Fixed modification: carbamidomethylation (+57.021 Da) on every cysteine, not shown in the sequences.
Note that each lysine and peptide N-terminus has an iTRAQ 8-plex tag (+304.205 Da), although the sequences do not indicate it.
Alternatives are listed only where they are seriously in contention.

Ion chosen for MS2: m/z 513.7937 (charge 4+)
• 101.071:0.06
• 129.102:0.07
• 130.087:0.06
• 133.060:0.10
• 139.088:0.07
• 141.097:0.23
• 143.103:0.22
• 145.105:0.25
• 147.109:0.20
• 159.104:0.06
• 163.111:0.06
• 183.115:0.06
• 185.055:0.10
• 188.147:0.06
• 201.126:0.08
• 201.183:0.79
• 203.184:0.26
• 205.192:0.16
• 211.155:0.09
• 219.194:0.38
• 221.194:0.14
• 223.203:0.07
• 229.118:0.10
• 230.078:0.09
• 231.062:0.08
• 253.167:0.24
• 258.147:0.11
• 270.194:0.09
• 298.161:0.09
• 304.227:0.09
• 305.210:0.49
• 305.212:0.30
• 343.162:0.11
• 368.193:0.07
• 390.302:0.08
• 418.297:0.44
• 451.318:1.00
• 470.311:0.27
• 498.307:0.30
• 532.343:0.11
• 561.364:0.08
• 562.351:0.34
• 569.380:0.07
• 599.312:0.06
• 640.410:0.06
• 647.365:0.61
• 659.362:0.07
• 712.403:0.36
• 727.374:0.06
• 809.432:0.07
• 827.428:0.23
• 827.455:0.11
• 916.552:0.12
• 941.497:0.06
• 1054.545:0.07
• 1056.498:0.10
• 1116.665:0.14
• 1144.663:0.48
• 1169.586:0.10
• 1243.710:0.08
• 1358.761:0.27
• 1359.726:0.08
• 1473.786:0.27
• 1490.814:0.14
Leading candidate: INDIRVEVDDQK [99%]
Mods: only the fixed ones
Calculated mass: 2051.1472 Da
Mass error: -0.8 ppm
Matched intensity: 41%
Bonds covered: 9 of 11
Order not fixed by the main ion series: I4-R5, V6-E7
Peak identities: imm. Q at 101.07, tag ion at 305.21, internal NDI at 343.16, a1 at 390.30, b1 at 418.30, y1 at 451.32, internal IRVE at 498.31, b2 at 532.34, y2-H2O at 561.36, y2-NH3 at 562.35, b3 at 647.37, y4 at 809.43, b5 at 916.55, a7 at 1116.67, b7 at 1144.66, b9 at 1358.76, b10 at 1473.79

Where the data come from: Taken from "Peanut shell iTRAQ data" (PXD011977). This one is from Arachis hypogaea. Recorded for this sample: run type: fraction series; material: shell; extract: high-pH reversed-phase peptide fraction; itraq channels: mixed treatment conditions. Digestion of the proteins employed trypsin. The instrument was TripleTOF 5600.